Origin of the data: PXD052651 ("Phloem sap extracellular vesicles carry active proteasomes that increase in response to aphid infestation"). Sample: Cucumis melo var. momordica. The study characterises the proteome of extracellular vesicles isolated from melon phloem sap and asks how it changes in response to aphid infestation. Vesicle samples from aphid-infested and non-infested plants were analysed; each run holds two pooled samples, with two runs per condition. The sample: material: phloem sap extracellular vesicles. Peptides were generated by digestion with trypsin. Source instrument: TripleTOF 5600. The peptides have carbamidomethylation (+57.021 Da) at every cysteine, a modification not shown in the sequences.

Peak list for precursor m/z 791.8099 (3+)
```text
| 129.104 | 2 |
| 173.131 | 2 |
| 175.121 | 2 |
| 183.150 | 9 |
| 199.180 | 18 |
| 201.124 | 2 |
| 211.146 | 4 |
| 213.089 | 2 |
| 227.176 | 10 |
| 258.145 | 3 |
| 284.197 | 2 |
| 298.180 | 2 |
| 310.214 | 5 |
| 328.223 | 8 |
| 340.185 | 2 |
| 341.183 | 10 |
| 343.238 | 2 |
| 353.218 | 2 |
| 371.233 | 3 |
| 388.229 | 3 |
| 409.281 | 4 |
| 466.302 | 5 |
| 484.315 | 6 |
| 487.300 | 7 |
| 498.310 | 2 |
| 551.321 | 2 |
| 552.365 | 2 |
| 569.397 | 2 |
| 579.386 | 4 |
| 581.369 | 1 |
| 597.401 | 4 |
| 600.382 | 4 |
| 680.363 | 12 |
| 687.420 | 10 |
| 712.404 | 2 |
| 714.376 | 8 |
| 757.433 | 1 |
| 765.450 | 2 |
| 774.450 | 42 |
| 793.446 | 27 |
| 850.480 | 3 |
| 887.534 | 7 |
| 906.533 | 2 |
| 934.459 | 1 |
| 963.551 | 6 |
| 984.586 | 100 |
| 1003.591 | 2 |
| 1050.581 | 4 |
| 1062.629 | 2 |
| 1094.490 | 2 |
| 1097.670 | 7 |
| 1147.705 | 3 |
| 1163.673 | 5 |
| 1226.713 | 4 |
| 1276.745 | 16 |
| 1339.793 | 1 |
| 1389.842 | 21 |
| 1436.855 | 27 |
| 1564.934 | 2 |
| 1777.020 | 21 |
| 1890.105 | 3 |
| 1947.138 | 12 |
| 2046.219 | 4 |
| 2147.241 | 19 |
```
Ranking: {"LITVGLPDKPLELPISSLVNVR": 0.99}
PTMs: none | Elemental formula: C109H189N27O31 | Calculated mass: 2372.4043 Da | Mass error: +1.5 ppm | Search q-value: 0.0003
What each peak is: int TV-CO 173.131, y1 175.121, int LP-CO 183.150, a2 199.180, int TV 201.124, int LP 211.146, int PD 213.089, b2 227.176, int TVG 258.145, b3-H2O 310.214, b3 328.223, int PLE 340.185, int PDK 341.183, y3 388.229, b4-H2O 409.281, b5-H2O 466.302, b5 484.315, y4 487.300, int PDKPL 551.321, b6-H2O 579.386, b6 597.401, y5 600.382, int PDKPLE 680.363, y6 687.420, y7-NH3 757.433, y7 774.450, y8 887.534, y9 984.586, y10 1097.670, b11 1147.705, y11 1226.713, b12 1276.745, y12 1339.793, b13 1389.842, y13 1436.855, y14 1564.934, y16 1777.020, y17 1890.105, y18 1947.138, y19 2046.219, y20 2147.241